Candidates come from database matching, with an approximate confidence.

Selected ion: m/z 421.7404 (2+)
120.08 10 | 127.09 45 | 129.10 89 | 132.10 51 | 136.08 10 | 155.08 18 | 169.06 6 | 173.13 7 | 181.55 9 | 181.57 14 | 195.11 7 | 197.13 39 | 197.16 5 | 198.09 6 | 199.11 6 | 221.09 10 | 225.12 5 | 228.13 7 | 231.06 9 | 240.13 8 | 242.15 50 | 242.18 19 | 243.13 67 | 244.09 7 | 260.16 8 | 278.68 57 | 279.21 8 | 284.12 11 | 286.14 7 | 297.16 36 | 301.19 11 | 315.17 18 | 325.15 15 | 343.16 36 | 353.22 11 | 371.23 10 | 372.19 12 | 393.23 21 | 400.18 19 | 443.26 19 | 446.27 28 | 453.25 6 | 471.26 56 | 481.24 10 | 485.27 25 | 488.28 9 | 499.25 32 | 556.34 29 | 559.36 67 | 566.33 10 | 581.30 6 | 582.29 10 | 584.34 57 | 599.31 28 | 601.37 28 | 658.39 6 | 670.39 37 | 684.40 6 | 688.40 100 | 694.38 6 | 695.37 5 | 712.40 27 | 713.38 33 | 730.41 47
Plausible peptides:
1. GPEIRTGL (0.75)
2. GPEIRTGI (0.15)
3. GPETLGRI (0.10)
Measured neutral mass: 841.466 Da
Labelled peaks (top candidate): y6 = 688.40; y5 = 559.36; y1 = 132.10; a2 = 127.09; y6-H2O = 670.39; y4 = 446.27; y7²⁺ = 393.23; b2 = 155.08; b3 = 284.12

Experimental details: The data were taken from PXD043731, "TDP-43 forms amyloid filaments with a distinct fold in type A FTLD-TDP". This sample is of Homo sapiens origin. The protease used was chymotrypsin. Note that the data were acquired on Orbitrap Eclipse with HCD fragmentation.